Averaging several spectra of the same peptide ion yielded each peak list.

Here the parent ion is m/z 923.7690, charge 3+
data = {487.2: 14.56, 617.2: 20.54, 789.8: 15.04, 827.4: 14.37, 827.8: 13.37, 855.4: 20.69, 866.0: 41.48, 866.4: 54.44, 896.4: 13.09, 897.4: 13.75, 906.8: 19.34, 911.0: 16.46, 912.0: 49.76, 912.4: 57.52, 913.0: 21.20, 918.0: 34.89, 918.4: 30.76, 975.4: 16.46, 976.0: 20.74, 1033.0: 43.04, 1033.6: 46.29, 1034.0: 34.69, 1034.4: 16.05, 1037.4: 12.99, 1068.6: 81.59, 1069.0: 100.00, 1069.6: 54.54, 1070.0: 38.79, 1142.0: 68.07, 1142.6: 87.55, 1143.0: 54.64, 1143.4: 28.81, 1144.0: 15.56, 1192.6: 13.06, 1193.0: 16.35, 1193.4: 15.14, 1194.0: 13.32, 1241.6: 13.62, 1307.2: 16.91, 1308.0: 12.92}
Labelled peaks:
m/z 911.0: y15 2+
m/z 975.4: y16 2+
m/z 1033.0: y17 2+
m/z 1069.0: y18 2+
m/z 1142.0: y19 2+
m/z 1193.0: y20 2+
m/z 1307.2: y22 2+
m/z 487.2: b5
m/z 912.4: b17 2+
m/z 617.2: b6-NH3
m/z 918.0: precursor-H2O 3+
Proposed sequence: GVDNTFADELM(ox)ELSTALEHQEYIK
ID confidence: 0.90
Competing matches: none close
Modified residues: oxidation on M11 | Elemental formula: C120H185N29O44S | Intensity explained: 32% | Residues whose order the peaks leave open: G1-V2, D3-N4, L10-L17, E18-K24

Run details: The biological material was derived from Danio rerio. Ion dissociation was performed by CID. Fragment m/z values are accurate only to about 0.5.